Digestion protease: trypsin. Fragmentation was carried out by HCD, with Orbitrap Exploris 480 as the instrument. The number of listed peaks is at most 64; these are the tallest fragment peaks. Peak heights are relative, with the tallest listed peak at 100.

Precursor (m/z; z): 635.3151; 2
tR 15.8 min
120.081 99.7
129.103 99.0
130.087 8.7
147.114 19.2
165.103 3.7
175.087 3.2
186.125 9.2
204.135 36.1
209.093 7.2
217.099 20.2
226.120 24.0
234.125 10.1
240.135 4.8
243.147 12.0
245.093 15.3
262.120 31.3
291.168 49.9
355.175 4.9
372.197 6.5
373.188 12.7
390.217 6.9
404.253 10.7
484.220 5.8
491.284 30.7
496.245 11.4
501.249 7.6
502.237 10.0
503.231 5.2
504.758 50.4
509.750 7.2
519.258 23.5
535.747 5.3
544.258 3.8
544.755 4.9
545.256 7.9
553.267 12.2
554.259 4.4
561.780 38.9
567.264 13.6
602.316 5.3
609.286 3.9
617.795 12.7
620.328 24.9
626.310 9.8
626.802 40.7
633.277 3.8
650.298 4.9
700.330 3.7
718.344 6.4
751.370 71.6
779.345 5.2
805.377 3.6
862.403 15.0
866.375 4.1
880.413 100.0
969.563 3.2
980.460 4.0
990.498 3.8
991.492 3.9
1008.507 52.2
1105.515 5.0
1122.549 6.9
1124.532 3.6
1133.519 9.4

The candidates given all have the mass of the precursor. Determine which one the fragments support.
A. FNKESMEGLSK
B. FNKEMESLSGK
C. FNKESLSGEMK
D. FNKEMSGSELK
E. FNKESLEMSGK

Option B.

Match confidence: confident
What each peak is:
* 120.081 = immonium F
* 129.103 = y1-H2O
* 130.087 = y1-NH3
* 147.114 = y1
* 186.125 = y2-H2O
* 204.135 = y2
* 234.125 = a2
* 243.147 = int NK
* 245.093 = b2-NH3
* 262.120 = b2
* 291.168 = y3
* 373.188 = b3-NH3
* 390.217 = b3
* 404.253 = y4
* 491.284 = y5
* 496.245 = y9-NH3++
* 501.249 = b4-H2O
* 502.237 = b4-NH3
* 503.231 = int NKEM
* 504.758 = y9++
* 519.258 = b4
* 553.267 = y10-NH3++
* 561.780 = y10++
* 602.316 = y6-H2O
* 620.328 = y6
* 626.310 = prec-H2O++
* 626.802 = prec-NH3++
* 633.277 = b5-NH3
* 650.298 = b5
* 751.370 = y7
* 779.345 = b6
* 862.403 = y8-H2O
* 866.375 = b7
* 880.413 = y8
* 990.498 = y9-H2O
* 1008.507 = y9
* 1122.549 = y10